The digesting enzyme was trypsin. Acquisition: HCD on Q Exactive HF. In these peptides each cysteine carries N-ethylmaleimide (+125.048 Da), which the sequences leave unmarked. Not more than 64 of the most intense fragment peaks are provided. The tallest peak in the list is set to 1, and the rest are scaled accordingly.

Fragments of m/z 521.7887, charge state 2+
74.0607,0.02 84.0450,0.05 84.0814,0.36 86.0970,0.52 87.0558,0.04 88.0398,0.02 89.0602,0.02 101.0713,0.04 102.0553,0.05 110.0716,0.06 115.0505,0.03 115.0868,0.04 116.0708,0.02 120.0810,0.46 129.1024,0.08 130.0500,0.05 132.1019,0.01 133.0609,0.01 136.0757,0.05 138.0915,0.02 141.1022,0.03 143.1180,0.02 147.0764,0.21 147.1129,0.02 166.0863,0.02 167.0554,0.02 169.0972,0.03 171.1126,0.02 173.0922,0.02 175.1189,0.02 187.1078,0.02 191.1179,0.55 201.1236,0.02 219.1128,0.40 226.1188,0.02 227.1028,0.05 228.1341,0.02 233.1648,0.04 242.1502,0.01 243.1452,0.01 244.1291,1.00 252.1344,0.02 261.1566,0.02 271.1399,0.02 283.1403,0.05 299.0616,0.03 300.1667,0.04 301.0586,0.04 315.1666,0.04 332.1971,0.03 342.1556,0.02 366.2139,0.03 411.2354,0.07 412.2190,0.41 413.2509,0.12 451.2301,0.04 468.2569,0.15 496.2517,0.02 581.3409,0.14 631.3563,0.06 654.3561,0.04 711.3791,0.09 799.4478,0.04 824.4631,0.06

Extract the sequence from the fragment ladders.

Neutral mass 1041.563 Da (precursor m/z 521.7887, 2+).

Reading the y ions from the C-terminus, with water plus a proton (19.018) as the start:
y1 147.0764: +128.0586 = Q
y2 244.1291: +97.0527 = P
y3 315.1666: +71.0375 = A
y4 412.2190: +97.0524 = P
y ion 654.3561: +242.1371 = a gap that may be E + L/I, or K + N (this step gives no order)
y ion 711.3791: +57.0230 = G
y ion 824.4631: +113.0840 = L/I
The last y ion falls 218.11 short of MH+, which corresponds to a gap that may be A + F (this step gives no order)

b series from the N-terminal end, starting value H+ (1.007):
b2 219.1128: +218.1055 = a gap that may be A + F (this step gives no order)
b3 332.1971: +113.0843 = L/I
b5 631.3563: +299.1592 = a gap that may be L/I + W (this step gives no order)
b7 799.4478: +168.0915 = a gap that may be A + P (this step gives no order)
Beyond the last b ion, up to the whole peptide (MH+, less water): 225.11 = a gap that may be P + Q (this step gives no order)

Result: [218.1055]LG[242.1371]PAPQ, incomplete where a mass is shown. L stands for leucine or isoleucine, which have the same mass.

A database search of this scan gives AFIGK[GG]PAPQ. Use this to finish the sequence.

218.1055: AF, 218.106 by calculation
242.1371: K[GG], 242.138 by calculation
The peptide's calculated mass is 1041.561 Da.

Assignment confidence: firm
Marked peaks: 147.0764 (y1); 244.1291 (y2); 315.1666 (y3); 412.2190 (y4); 654.3561 (y5); 711.3791 (y6); 824.4631 (y7); 219.1128 (b2); 332.1971 (b3); 631.3563 (b5); 799.4478 (b7); 130.0500 (y1-NH3); 226.1188 (y2-H2O); 227.1028 (y2-NH3); 191.1179 (a2); 141.1022 (PA-CO internal); 143.1180 (IG-CO internal); 169.0972 (PA internal); 171.1126 (IG internal); 300.1667 (GK[GG] internal); 411.2354 (K[GG]PA internal); 413.2509 (IGK[GG] internal); 468.2569 (GK[GG]PA internal); 84.0450 (Q-NH3 immonium); 86.0970 (L/I immonium); 101.0713 (Q immonium); 120.0810 (F immonium)